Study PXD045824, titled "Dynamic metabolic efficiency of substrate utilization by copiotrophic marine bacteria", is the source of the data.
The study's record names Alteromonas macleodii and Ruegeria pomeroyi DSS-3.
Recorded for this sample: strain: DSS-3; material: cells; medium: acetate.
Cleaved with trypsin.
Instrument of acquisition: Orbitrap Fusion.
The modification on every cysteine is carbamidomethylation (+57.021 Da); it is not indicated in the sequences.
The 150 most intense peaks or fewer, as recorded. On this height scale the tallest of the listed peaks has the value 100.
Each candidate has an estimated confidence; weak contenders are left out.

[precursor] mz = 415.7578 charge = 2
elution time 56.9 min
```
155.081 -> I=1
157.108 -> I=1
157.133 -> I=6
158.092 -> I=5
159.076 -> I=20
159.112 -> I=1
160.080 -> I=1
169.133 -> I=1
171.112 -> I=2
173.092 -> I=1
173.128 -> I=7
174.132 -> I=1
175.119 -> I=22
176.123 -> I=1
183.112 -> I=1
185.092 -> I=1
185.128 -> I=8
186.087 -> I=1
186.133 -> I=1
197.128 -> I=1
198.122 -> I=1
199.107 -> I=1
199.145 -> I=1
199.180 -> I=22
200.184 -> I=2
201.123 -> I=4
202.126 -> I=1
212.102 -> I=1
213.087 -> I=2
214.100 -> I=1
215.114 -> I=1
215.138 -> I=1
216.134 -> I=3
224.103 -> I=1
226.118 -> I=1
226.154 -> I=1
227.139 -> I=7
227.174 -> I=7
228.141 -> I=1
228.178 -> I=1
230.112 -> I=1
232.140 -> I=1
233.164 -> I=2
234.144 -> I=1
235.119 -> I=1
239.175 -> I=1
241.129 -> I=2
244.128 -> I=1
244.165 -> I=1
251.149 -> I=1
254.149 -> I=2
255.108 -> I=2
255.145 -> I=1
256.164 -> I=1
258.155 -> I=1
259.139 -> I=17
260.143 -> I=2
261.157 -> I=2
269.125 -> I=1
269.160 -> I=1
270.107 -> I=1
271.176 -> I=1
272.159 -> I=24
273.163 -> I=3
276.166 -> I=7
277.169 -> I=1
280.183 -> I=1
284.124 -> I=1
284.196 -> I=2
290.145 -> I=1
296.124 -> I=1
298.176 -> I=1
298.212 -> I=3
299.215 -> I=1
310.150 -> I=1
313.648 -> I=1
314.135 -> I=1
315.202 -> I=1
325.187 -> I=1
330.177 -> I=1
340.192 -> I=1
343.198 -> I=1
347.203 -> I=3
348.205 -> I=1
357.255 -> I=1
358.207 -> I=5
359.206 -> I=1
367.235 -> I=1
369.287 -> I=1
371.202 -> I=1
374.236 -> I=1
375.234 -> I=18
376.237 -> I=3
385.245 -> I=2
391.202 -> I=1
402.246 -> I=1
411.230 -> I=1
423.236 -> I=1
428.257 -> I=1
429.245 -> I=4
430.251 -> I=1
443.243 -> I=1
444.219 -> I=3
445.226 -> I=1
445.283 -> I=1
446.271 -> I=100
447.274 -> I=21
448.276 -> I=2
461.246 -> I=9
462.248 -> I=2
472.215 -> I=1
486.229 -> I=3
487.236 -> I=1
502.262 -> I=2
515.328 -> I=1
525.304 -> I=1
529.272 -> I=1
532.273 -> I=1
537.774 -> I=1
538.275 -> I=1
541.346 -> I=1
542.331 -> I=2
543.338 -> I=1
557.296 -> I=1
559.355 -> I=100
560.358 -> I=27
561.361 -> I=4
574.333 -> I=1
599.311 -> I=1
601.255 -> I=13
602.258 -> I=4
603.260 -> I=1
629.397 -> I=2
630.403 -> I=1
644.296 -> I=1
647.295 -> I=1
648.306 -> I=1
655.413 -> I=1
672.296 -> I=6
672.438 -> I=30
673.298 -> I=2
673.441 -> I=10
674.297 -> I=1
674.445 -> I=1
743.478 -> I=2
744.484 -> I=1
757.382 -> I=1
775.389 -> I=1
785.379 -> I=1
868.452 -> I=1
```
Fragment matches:
ion	m/z
y1 +R	175.119
y2 +T	276.166
y3 +V	375.234
y4 +A	446.271
y5 +I	559.355
y5++	280.183
y6 +I	672.438
y7 +A	743.478
b2 +SA	159.076
b3 +I	272.159
b4 +I	385.245
y1-H2O	157.108
y1-NH3	158.092
y2-H2O	258.155
y2-NH3	259.139
y3-NH3	358.207
y4-H2O	428.257
y4-NH3	429.245
y5-H2O	541.346
y5-NH3	542.331
y5-H2O++	271.176
y6-NH3	655.413
b3-H2O	254.149
b4-H2O	367.235
a3	244.165
int AI-CO	157.133
int AV	171.112
int VT-CO	173.128
int VT-H2O	183.112
int AI	185.128
int II-CO	199.180
int VT	201.123
int II	227.174
int IAV	284.196
int AII	298.212
b2 isotope	160.080
int VT-CO isotope	174.132
y1 isotope	176.123
int AI isotope	186.133
int II-CO isotope	200.184
int VT isotope	202.126
int II isotope	228.178
y2-NH3 isotope	260.143
b3 isotope	273.163
y2 isotope	277.169
int AII isotope	299.215
y3 isotope	376.237
y4-NH3 isotope	430.251
y4 isotope	447.274
y4 2nd isotope	448.276
y5-NH3 isotope	543.338
y5 isotope	560.358
y5 2nd isotope	561.361
y6 isotope	673.441
y6 2nd isotope	674.445
y7 isotope	744.484
Hits:
- SAIIAVTR - 0.99
Formula: C36H67N11O11
Mass error: -1.3 ppm
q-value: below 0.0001
Probably mixed in: DRVDDALNATR, 3+, precursor 415.88. Ions: y3 347.203, b3 371.202, y4 461.246, b4 486.229, y5 574.333, b5 601.255, b6 672.296, b7 785.379